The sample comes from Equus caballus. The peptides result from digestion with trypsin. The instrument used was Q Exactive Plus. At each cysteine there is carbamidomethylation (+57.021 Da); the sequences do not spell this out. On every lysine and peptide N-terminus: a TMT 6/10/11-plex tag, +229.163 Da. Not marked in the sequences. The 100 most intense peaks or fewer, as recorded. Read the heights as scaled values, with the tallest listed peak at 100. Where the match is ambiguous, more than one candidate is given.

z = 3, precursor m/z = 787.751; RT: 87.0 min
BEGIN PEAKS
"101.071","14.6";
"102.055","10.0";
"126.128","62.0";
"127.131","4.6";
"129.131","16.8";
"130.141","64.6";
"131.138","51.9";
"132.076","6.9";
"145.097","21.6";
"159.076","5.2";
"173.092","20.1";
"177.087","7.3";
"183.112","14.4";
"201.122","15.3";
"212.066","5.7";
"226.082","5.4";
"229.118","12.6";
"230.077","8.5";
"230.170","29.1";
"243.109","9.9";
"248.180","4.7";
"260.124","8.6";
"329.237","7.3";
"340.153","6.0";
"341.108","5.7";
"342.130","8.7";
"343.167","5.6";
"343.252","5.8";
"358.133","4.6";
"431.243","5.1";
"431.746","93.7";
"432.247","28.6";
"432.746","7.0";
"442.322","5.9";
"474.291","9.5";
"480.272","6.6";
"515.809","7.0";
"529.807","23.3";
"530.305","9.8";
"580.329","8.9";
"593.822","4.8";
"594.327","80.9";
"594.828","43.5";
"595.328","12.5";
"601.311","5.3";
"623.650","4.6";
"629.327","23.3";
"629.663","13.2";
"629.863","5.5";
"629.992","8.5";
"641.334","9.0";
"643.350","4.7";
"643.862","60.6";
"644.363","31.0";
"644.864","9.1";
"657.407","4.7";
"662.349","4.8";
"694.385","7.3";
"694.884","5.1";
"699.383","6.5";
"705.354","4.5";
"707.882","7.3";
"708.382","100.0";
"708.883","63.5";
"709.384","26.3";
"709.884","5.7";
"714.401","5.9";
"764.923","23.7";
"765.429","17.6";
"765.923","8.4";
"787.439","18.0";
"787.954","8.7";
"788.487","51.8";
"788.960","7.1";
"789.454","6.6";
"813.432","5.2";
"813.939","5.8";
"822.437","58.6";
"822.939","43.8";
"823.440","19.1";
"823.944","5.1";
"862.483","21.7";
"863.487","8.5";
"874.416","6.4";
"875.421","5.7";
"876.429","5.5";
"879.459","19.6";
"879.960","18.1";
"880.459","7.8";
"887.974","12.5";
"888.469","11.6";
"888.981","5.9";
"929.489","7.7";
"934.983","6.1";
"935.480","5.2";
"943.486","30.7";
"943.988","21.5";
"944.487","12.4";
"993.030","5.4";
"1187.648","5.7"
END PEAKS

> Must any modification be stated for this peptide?
Nope.

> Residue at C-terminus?
It is serine (S).

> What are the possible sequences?
* KCDPVEVELDNQVVTAS 99%

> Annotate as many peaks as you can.
177.087 -> y2, 862.483 -> b3, 431.746 -> b3^2, 480.272 -> b4^2, 529.807 -> b5^2, 1187.648 -> b6, 594.327 -> b6^2, 643.862 -> b7^2, 708.382 -> b8^2, 764.923 -> b9^2, 822.437 -> b10^2, 879.459 -> b11^2, 943.486 -> b12^2, 993.030 -> b13^2, 159.076 -> y2-H2O, 260.124 -> y3-H2O, 699.383 -> b8-H2O^2, 813.432 -> b10-H2O^2, 934.983 -> b12-NH3^2, 145.097 -> internal-TA-CO, 173.092 -> internal-TA, 183.112 -> internal-VT-H2O, 201.122 -> internal-VT, 229.118 -> internal-VE, 230.077 -> internal-DN, 243.109 -> internal-NQ, 358.133 -> internal-DNQ, 101.071 -> imm Q, 102.055 -> imm E, 230.170 -> cleaved tag, 126.128 -> tag reporter, 127.131 -> tag reporter, 129.131 -> tag reporter, 130.141 -> tag reporter, 131.138 -> tag reporter, 432.247 -> b3^2 iso1, 432.746 -> b3^2 iso2, 530.305 -> b5^2 iso1, 594.828 -> b6^2 iso1, 595.328 -> b6^2 iso2, 644.363 -> b7^2 iso1, 644.864 -> b7^2 iso2, 708.883 -> b8^2 iso1, 709.384 -> b8^2 iso2, 709.884 -> b8^2 iso3, 765.429 -> b9^2 iso1, 765.923 -> b9^2 iso2, 813.939 -> b10-H2O^2 iso1, 822.939 -> b10^2 iso1, 823.440 -> b10^2 iso2, 823.944 -> b10^2 iso3, 863.487 -> b3 iso1, 879.960 -> b11^2 iso1, 880.459 -> b11^2 iso2, 935.480 -> b12-NH3^2 iso1, 943.988 -> b12^2 iso1, 944.487 -> b12^2 iso2

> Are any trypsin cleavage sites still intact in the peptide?
The peptide has 1, after K1.